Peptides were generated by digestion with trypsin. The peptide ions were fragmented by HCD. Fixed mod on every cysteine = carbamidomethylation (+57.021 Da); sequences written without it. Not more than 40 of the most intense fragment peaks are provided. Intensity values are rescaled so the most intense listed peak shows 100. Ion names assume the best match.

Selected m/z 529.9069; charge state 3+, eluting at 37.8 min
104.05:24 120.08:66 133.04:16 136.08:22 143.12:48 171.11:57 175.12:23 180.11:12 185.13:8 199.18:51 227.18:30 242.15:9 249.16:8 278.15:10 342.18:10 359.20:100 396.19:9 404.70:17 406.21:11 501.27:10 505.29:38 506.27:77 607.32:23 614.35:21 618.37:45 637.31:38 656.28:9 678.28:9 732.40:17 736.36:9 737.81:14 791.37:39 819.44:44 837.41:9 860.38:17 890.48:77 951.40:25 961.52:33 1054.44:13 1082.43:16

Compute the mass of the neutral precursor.
With 1.00728 as the proton mass, (m/z − 1.00728) × 3 = 1586.699 Da.

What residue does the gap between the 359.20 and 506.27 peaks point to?
The interval measures 147.07 and matches phenylalanine (F), residue mass 147.07.

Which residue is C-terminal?
Arginine (R)

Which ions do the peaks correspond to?
ion	m/z
y1+ +R	175.12
y3+ +PS	359.20
y3++	180.11
y4+ +F	506.27
y5+ +M	637.31
y10++	656.28
y11++ +Y	737.81
b6+	791.37
b6++	396.19
b7+ +C	951.40
b8+ +M	1082.43
y3-NH3+	342.18
a2+	249.16
a8+	1054.44
Imm-M	104.05
Imm-F	120.08
Imm-C(cam)	133.04
Imm-Y	136.08

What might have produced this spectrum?
  LYRENDCMFPSR: 0.99

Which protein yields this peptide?
Protein O-glucosyltransferase 1 (POGLUT1, Q8NBL1), residues 96 to 107.

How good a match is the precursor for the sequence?
The calculated m/z is 529.9063, so the error is +1.2 ppm.

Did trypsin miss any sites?
Yes, 1; the enzyme did not cut after R3.

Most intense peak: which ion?
What appears at m/z 359.20 is y3+, namely the last 3 residues (PSR), charge 1+.